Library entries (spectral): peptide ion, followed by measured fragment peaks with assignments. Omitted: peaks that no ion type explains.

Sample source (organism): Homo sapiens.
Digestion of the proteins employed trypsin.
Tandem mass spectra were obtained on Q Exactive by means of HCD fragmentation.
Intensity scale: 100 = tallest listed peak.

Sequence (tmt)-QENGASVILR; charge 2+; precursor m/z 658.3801
<pre>
158.0922=13.84% [y1-NH3]
175.1188=100.00% [y1]
199.1805=4.28% [int IL-CO]
227.1750=3.64% [int IL]
230.1700=99.77% [whole tag]
271.1762=22.63% [y2-NH3]
288.2030=6.22% [y2]
330.2332=21.46% [a1]
358.2285=42.04% [b1]
384.2610=4.98% [y3-NH3]
459.2779=4.09% [a2]
487.2701=14.61% [b2]
500.3551=4.25% [y4]
601.3129=10.92% [b3]
649.3771=3.80% [precursor-H2O^2]
649.8662=18.39% [precursor-NH3^2]
701.3786=5.02% [a5]
715.4447=15.96% [y7]
729.3732=30.93% [b5]
788.4082=4.77% [a6]
798.3941=33.68% [b6-H2O]
812.4645=9.69% [y8-NH3]
816.4051=70.70% [b6]
829.4890=34.17% [y8]
887.4796=11.85% [a7]
897.4640=20.47% [b7-H2O]
898.4489=5.85% [b7-NH3]
915.4719=55.91% [b7]
958.5300=36.79% [y9]
1028.5553=34.50% [b8]
</pre>
Confidence in the match: 99%